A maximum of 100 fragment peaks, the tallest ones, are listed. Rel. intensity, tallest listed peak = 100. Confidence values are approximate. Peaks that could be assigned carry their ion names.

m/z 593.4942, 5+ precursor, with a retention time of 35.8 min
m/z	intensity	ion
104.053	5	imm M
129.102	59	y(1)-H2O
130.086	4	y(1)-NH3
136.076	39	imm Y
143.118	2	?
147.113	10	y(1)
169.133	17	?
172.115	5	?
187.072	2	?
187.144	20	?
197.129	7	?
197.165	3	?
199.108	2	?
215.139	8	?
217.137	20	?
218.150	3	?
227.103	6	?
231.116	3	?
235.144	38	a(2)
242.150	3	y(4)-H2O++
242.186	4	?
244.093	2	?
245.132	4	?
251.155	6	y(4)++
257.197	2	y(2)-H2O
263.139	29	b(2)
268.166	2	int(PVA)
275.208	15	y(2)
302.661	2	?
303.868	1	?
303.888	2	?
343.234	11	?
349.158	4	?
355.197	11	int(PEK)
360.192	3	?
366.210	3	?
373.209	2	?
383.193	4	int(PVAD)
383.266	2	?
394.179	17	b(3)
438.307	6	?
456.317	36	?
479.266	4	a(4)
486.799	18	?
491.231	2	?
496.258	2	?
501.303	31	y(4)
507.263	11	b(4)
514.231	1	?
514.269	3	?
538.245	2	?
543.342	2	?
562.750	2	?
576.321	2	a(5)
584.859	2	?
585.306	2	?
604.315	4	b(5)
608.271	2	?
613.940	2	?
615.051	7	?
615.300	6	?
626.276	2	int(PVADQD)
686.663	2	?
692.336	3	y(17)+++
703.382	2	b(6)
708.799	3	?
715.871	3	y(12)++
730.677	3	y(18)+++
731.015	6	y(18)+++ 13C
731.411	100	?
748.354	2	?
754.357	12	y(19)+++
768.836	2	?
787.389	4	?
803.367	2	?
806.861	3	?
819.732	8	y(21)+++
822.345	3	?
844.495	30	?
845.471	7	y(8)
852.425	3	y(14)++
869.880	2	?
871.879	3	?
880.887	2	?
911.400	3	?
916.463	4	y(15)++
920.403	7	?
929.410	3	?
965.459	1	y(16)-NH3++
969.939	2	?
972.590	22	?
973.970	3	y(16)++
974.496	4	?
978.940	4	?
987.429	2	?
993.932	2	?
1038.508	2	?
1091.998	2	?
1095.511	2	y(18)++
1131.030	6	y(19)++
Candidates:
#1 YVMLPVADQDQC[Carbamidomethyl]IRHYEGSTVPEKK (confidence 99%)
Mods: carbamidomethylation on C12 | Molecular formula: C129H203N35O41S2 | Mass error: +1.0 ppm | Matched intensity: 45% | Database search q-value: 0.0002 | Protein's organism: Homo sapiens
Further peaks fit a co-eluting peptide: TLKIPAMTIAK, charge 2, m/z 593.87; its peaks: b(2) = 215.139 | y(2) = 218.150 | b(3) = 343.234 | b(4) = 456.317 | y(7) = 731.411 | y(8) = 844.495 | y(9) = 972.590

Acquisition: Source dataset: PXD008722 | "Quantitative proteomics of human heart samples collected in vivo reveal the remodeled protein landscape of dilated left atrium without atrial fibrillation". Taxon: Homo sapiens. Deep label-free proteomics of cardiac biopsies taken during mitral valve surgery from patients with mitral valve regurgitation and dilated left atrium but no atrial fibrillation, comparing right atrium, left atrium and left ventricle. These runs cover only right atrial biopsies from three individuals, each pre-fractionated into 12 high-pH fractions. Sample conditions: material: right atrium biopsy; clinical group: mitral valve regurgitation; fraction: 6. Protease for the digest: trypsin. Peptides were fragmented with HCD and the spectra were recorded on Q Exactive.